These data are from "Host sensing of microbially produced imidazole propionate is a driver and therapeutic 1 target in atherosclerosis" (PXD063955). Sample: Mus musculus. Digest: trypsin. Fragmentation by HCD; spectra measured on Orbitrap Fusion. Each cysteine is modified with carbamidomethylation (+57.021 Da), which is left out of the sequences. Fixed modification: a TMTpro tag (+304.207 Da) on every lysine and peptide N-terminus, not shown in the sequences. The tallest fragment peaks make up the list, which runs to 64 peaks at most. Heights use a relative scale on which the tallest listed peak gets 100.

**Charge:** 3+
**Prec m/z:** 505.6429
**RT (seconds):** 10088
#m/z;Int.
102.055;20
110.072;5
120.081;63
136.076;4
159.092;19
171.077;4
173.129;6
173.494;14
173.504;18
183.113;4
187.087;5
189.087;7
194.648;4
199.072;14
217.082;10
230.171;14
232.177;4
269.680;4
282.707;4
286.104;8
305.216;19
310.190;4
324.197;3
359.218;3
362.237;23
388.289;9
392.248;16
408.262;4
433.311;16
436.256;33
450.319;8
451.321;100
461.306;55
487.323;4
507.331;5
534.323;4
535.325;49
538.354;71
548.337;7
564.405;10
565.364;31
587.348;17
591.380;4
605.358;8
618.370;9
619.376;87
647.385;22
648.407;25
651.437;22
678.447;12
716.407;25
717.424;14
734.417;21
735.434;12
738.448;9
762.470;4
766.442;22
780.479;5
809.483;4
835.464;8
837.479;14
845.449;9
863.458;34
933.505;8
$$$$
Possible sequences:
1. MVLSESLK | 99%
Chemical formula: C55[13C]14H121N11[15N]4O19S; Precursor mass error: +2.2 ppm; Explained intensity: 32%; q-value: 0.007; Protein: Ribosomal RNA processing protein 1 homolog A (Rrp1, P56183); Precursor neutral mass: 1513.907 Da
Interpreted peaks: 451.321 = y1, 564.405 = y2, 282.707 = y2^2+, 651.437 = y3, 780.479 = y4, 436.256 = b1, 535.325 = b2, 648.407 = b3, 735.434 = b4, 433.311 = y1-H2O, 762.470 = y4-H2O, 717.424 = b4-H2O, 933.505 = b6-H2O, 408.262 = a1, 507.331 = a2, 102.055 = immonium E, 305.216 = intact tag